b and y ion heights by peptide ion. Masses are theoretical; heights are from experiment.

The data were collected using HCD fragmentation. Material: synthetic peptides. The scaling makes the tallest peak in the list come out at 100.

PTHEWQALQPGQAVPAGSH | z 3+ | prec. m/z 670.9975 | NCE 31
1091.527; 13 "b9"
963.468; 18 "b8"
920.458; 29 "y10"
850.384; 28 "b7"
823.406; 8 "y9"
779.347; 12 "b6"
766.384; 3 "y8"
722.852; 2 "b13++"
651.289; 8 "b5"
638.326; 11 "y7"
623.304; 3 "b11++"
567.289; 12 "y6"
546.267; 3 "b9++"
482.238; 5 "b8++"
468.220; 100 "y5"
465.209; 13 "b4"
460.733; 25 "y10++"
425.696; 17 "b7++"
412.206; 2 "y9++"
390.177; 11 "b6++"
383.696; 1 "y8++"
371.167; 4 "y4"
336.167; 3 "b3"
326.148; 1 "b5++"
300.130; 7 "y3"
284.148; 3 "y6++"
243.109; 5 "y2"
234.614; 4 "y5++"
186.087; 2 "y4++"
156.077; 22 "y1"

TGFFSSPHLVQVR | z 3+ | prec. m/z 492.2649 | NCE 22
848.510; 2 "y7"
687.370; 27 "y12++"
658.859; 54 "y11++"
614.398; 2 "y5"
585.325; 100 "y10++"
511.791; 57 "y9++"
501.314; 4 "y4"
468.275; 10 "y8++"
453.213; 3 "b4"
431.198; 1 "b8++"
424.759; 13 "y7++"
402.246; 2 "y3"
376.232; 4 "y6++"
306.145; 25 "b3"
159.076; 31 "b2"

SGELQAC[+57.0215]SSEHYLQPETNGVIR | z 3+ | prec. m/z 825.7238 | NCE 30
1590.685; 1 "b14"
1462.627; 3 "b13"
1426.744; 5 "y12"
1349.543; 1 "b12"
1289.685; 11 "y11"
1186.479; 4 "b11"
1126.621; 20 "y10"
1101.534; 5 "y19++"
1044.992; 13 "y18++"
1013.537; 23 "y9"
980.963; 47 "y17++"
945.444; 17 "y16++"
885.479; 100 "y8"
865.429; 7 "y15++"
821.913; 2 "y14++"
788.426; 7 "y7"
713.875; 8 "y12++"
659.383; 11 "y6"
593.743; 4 "b11++"
586.283; 5 "b6"
558.336; 2 "y5"
515.246; 5 "b5"
507.272; 1 "y9++"
444.293; 2 "y4"
443.243; 15 "y8++"
387.187; 15 "b4"
288.203; 1 "y2"
274.103; 60 "b3"
175.119; 7 "y1"
145.061; 14 "b2"

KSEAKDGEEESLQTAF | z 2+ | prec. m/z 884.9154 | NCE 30
1431.660; 23 "b13"
1303.601; 63 "b12"
1190.517; 26 "b11"
1103.485; 44 "b10"
974.443; 29 "b9"
845.400; 29 "b8"
802.376; 58 "b15++"
766.857; 53 "b14++"
716.334; 100 "b13++"
659.336; 30 "b6"
652.304; 61 "b12++"
595.762; 35 "b11++"
552.246; 13 "b10++"
544.309; 37 "b5"
487.725; 7 "b9++"
466.230; 21 "y4"
416.214; 25 "b4"
345.177; 20 "b3"
338.171; 19 "y3"
237.123; 26 "y2"
216.134; 8 "b2"
166.086; 39 "y1"

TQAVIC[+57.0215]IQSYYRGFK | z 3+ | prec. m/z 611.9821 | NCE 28
1434.720; 2 "y11"
1321.636; 6 "y10"
1161.605; 6 "y9"
1048.521; 15 "y8"
920.462; 13 "y7"
866.946; 4 "y14++"
833.430; 5 "y6"
802.916; 100 "y13++"
767.398; 27 "y12++"
717.864; 37 "y11++"
673.334; 2 "b6"
670.367; 3 "y5"
661.322; 23 "y10++"
581.306; 4 "y9++"
524.764; 2 "y8++"
507.304; 2 "y4"
400.219; 3 "b4"
351.203; 1 "y3"
301.151; 15 "b3"
230.114; 37 "b2"
147.113; 4 "y1"

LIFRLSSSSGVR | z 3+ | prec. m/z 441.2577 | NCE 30
792.421; 3 "y8"
679.337; 3 "y7"
604.841; 32 "y11++"
592.305; 3 "y6"
548.299; 100 "y10++"
505.273; 4 "y5"
474.765; 2 "y9++"
418.241; 5 "y4"
331.209; 2 "y3"
227.175; 4 "b2"
175.119; 7 "y1"

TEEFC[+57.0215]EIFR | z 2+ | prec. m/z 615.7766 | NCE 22
1129.498; 2 "y8"
1056.434; 1 "b8"
1000.456; 79 "y7"
909.366; 3 "b7"
871.413; 43 "y6"
796.282; 2 "b6"
724.345; 35 "y5"
667.239; 2 "b5"
565.253; 4 "y8++"
564.314; 16 "y4"
507.209; 9 "b4"
500.731; 10 "y7++"
436.210; 3 "y6++"
435.271; 11 "y3"
362.676; 3 "y5++"
360.140; 38 "b3"
322.187; 24 "y2"
231.098; 100 "b2"
175.119; 11 "y1"

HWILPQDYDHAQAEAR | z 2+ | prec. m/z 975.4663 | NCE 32
1812.866; 5 "y15"
1626.787; 35 "y14"
1513.703; 30 "y13"
1400.619; 100 "y12"
1303.566; 6 "y11"
1175.508; 9 "y10"
1060.481; 19 "y9"
906.937; 6 "y15++"
782.390; 32 "y7"
757.355; 7 "y13++"
700.813; 22 "y12++"
645.331; 6 "y6"
574.294; 5 "y5"
550.314; 27 "b4"
446.236; 5 "y4"
437.230; 48 "b3"
324.146; 69 "b2"
246.156; 8 "y2"
175.119; 5 "y1"

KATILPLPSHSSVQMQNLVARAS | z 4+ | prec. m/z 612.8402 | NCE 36
989.520; 2 "y9"
916.988; 4 "b17++"
859.967; 4 "b16++"
858.479; 7 "y8"
795.937; 9 "b15++"
737.492; 8 "b7"
730.421; 81 "y7"
666.388; 18 "b13++"
649.356; 2 "b18+++"
624.408; 4 "b6"
616.854; 12 "b12++"
616.378; 26 "y6"
611.661; 2 "b17+++"
573.338; 6 "b11++"
529.821; 3 "b10++"
527.355; 35 "b5"
503.294; 100 "y5"
414.271; 12 "b4"
404.225; 69 "y4"
369.250; 2 "b7++"
333.188; 8 "y3"
312.708; 8 "b6++"
308.692; 2 "y6++"
301.187; 3 "b3"
252.150; 2 "y5++"
200.139; 12 "b2"
177.087; 2 "y2"
106.050; 8 "y1"

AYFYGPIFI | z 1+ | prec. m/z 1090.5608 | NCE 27
959.466; 2 "b8"
856.460; 4 "y7"
812.398; 14 "b7"
709.392; 16 "y6"
699.314; 9 "b6"
602.261; 18 "b5"
546.329; 48 "y5"
545.239; 9 "b4"
489.307; 100 "y4"
392.254; 5 "y3"
382.176; 73 "b3"
279.170; 87 "y2"
235.108; 42 "b2"